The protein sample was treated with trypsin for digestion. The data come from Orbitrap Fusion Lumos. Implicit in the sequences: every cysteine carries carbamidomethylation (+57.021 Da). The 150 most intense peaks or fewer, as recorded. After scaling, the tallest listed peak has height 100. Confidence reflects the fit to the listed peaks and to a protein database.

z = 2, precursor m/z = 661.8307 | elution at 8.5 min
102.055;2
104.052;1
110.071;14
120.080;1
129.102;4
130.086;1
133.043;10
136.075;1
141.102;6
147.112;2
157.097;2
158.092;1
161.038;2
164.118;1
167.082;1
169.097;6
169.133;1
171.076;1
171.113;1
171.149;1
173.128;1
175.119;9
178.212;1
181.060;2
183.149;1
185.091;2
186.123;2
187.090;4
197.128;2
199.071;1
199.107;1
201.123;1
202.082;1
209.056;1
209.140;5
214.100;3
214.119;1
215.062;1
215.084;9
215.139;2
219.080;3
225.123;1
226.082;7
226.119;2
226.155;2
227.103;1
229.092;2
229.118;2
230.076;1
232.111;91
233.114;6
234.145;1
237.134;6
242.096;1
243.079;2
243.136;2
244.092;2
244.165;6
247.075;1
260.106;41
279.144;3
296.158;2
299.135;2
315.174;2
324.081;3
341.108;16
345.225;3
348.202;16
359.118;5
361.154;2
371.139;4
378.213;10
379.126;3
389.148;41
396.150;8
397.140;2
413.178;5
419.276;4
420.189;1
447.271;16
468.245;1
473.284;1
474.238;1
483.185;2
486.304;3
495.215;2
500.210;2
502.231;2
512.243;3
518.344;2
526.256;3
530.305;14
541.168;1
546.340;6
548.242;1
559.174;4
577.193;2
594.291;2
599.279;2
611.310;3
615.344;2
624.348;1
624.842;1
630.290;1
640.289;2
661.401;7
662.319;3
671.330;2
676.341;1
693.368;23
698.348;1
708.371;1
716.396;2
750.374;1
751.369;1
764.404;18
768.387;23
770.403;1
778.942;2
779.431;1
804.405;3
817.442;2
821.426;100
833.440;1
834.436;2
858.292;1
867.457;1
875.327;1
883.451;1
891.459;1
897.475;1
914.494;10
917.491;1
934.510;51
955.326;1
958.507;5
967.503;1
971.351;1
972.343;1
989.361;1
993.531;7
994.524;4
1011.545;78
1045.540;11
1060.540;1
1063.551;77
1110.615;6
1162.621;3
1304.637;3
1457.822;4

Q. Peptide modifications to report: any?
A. The answer is no.

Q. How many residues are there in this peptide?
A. The peptide has 12 residues.

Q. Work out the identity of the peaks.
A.
102.055  imm. E
133.043  a1
136.075  imm. Y
158.092  y1-NH3
171.113  int(LG)
175.119  y1
201.123  int(VE-CO)
229.118  int(VE)
232.111  a2
233.114  a2 isotope
242.096  b2-H2O
260.106  b2
345.225  y3
361.154  a3
371.139  b3-H2O
389.148  b3
420.189  int(AYGQ)
473.284  y4
474.238  a4
502.231  b4
530.305  y5
630.290  b6
676.341  y6-NH3
693.368  y6
764.404  y7
804.405  y8-NH3
821.426  y8
917.491  y9-NH3
934.510  y9
1045.540  y10-H2O
1063.551  y10
1162.621  y11

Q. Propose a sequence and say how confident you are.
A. CVELGAYGQAVR, very strong

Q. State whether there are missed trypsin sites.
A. No missed sites.

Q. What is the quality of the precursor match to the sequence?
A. +1.5 ppm, based on a calculated m/z of 661.8297.